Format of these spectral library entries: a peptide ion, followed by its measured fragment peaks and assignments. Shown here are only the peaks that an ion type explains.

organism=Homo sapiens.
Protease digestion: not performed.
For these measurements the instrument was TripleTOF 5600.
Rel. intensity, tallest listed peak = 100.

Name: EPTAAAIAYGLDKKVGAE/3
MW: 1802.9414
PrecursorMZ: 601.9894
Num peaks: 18
136.07 25 Imm-Y
209.09 15 b_2-H2O
244.13 20 TAA internal
292.13 39 AYG internal
310.14 26 b_3-H2O
327.20 14 AAAI internal
381.18 34 b_4-H2O
452.21 41 b_5-H2O
632.34 29 y_12²⁺
667.87 36 y_13²⁺
703.39 85 y_14²⁺
746.41 39 y_7
916.51 56 y_9
1079.57 27 y_10
1150.62 100 y_11
1263.70 37 y_12
1476.80 19 y_15
1577.85 25 y_16
Probability: 0.99